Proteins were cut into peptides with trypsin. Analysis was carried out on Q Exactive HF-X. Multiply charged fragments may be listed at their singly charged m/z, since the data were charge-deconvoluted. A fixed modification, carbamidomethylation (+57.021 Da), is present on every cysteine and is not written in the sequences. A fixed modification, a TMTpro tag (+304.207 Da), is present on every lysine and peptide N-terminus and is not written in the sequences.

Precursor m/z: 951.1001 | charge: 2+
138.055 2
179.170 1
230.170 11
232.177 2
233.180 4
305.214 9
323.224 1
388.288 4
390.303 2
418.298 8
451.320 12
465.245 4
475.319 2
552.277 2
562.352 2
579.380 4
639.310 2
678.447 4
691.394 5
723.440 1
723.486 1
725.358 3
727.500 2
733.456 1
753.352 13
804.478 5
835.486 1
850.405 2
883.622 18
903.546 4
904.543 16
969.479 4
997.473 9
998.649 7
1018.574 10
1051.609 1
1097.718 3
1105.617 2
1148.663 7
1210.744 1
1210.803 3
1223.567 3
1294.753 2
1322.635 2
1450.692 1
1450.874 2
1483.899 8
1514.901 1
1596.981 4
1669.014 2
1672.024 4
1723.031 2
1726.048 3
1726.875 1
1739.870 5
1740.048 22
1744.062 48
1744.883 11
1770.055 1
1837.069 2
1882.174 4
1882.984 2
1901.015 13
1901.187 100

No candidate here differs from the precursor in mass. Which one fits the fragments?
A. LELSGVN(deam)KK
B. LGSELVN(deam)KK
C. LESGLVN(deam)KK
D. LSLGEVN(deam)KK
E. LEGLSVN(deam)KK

Which one? B, LGSELVN(deam)KK. Matched b and y ions: 10 for A, 14 for B, 12 for C, 10 for D and 10 for E.

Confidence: 99%
Ions assigned: 451.320: y1, 883.622: y2, 998.649: y3, 1097.718: y4, 1210.803: y5, 1483.899: y8, 418.298: b1, 475.319: b2, 562.352: b3, 691.394: b4, 804.478: b5, 903.546: b6, 1018.574: b7, 1450.874: b8, 390.303: a1, 1901.187: precursor, 305.214: intact tag